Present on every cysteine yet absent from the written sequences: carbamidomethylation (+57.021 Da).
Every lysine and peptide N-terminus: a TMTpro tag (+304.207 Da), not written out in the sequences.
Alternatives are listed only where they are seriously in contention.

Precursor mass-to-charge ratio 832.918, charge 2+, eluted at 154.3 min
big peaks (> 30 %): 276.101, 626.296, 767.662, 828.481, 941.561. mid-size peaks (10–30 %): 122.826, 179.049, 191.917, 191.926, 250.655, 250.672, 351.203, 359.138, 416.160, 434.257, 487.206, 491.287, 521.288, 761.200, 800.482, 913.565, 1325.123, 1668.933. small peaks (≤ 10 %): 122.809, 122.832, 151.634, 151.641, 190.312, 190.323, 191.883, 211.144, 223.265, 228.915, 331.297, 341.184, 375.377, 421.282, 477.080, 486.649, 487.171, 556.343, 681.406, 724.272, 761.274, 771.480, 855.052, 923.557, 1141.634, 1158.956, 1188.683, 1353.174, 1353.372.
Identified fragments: 179.049 (y1) | 211.144 (internal-PL) | 276.101 (y2) | 359.138 (y3-H3PO4) | 416.160 (y4-H3PO4) | 421.282 (internal-PPLL) | 434.257 (b1) | 521.288 (b2) | 626.296 (y6-H3PO4) | 724.272 (y6) | 800.482 (a5) | 828.481 (b5) | 913.565 (a6) | 923.557 (b6-H2O) | 941.561 (b6)
ID: ESPPLLPLGT[Phospho]PC
ID confidence: 99%
Not ruled out: none close
Modified residues: phosphorylation on T10; Monoisotopic mass: 1663.8217 Da; Matched intensity: 53%; Observed mass: 1663.821 Da; Stretches of unproven order: P3-L5, P7-T10

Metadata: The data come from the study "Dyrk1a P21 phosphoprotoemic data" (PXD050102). Organism of origin: Mus musculus. Conditions of this sample: material: whole brain; time: postnatal day 21; extract: phosphopeptide immunoaffinity enrichment. Digest: trypsin. Acquired on Orbitrap Fusion with HCD.